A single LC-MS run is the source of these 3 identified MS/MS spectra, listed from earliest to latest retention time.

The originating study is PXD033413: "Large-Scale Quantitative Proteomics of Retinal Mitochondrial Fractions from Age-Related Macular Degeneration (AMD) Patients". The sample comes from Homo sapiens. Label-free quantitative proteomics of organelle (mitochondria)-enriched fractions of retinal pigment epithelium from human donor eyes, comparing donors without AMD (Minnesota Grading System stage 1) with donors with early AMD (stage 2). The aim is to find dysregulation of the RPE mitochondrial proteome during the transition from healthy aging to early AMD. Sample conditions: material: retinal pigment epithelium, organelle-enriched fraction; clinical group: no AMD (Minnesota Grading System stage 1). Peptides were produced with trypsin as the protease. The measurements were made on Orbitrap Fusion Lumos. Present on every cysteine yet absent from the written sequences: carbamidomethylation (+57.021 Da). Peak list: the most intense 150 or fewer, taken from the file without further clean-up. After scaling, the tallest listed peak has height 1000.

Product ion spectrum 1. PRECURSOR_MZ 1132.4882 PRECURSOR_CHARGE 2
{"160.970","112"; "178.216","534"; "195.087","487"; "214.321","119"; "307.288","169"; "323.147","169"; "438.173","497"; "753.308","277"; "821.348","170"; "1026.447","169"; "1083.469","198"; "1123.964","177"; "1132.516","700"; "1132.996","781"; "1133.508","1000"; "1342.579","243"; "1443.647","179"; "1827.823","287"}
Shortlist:
* GHQDPSQATGTTGSSVSCTEEK | 90%
Precursor neutral mass: 2262.962 Da
Peaks accounted for: b4 (438.173) | b2 (195.087) | y6 (753.308) | y13 (1342.579) | y10 (1083.469) | y14 (1443.647) | precursor-NH3^2+ (1123.964) | b8 (821.348) | b3 (323.147) | y9 (1026.447)

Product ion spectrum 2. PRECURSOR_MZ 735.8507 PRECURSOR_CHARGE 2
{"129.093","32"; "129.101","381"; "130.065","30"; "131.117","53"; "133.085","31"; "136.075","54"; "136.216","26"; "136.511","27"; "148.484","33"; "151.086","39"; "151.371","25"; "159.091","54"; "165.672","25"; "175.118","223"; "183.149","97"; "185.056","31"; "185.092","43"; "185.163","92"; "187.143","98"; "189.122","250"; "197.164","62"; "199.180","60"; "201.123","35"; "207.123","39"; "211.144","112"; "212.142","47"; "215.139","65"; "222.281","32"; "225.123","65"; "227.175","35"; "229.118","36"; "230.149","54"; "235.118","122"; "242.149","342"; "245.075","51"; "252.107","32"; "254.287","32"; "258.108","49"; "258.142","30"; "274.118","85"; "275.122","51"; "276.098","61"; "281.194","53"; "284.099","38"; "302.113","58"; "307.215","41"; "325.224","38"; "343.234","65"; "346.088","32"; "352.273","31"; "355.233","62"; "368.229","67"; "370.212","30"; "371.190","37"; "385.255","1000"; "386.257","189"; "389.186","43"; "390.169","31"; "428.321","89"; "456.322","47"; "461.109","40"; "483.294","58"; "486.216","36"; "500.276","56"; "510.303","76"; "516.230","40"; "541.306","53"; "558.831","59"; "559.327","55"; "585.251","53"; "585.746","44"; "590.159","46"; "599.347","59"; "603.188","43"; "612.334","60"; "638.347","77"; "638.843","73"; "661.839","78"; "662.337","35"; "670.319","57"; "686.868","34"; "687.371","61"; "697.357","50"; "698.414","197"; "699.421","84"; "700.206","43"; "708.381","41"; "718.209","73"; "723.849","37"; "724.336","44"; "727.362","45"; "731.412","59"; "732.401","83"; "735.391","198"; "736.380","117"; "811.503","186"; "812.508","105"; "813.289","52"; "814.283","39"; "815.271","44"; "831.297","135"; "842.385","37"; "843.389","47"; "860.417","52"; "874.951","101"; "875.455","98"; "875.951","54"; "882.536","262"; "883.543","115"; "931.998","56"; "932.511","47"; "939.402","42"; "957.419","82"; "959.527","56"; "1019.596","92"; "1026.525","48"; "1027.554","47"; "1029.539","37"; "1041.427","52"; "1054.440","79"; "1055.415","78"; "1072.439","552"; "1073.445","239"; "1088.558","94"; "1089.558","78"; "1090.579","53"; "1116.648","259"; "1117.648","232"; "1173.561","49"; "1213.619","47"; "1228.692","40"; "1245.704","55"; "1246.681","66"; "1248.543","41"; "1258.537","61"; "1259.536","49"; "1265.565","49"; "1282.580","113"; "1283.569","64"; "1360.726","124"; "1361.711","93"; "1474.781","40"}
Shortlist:
* LQLQEDDDDPLIG | 99%
Precursor neutral mass: 1469.687 Da
Peaks accounted for: b9 (1072.439) | b2 (242.149) | y2 (189.122) | b9 M+1 (1073.445) | b11 (1282.580) | b8 (957.419) | b9-H2O (1054.440) | b9-NH3 (1055.415) | b2-NH3 (225.123) | b3 (355.233) | b5 (612.334) | b4 (483.294) | b11-NH3 (1265.565) | b6 (727.362) | b8-H2O (939.402) | b7 (842.385) | LQE internal (371.190) | LQED internal (486.216) | DDD internal (346.088)

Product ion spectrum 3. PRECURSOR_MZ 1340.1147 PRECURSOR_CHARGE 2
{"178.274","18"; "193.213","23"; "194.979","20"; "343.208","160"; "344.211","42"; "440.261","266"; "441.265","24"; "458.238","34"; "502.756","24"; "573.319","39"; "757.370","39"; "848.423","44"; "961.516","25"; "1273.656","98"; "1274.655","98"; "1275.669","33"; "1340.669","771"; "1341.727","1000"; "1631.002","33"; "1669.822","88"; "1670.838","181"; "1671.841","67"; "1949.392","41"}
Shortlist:
* GAVFEGCGMTPNANPSQIYNIDPAR | 90%
Precursor neutral mass: 2678.215 Da
Peaks accounted for: y3 (343.208) | y11 M+1 (1274.655) | y11 (1273.656) | y15 (1669.822) | y7 (848.423) | y3 M+1 (344.211) | y4 (458.238) | y11 M+2 (1275.669) | y8 (961.516)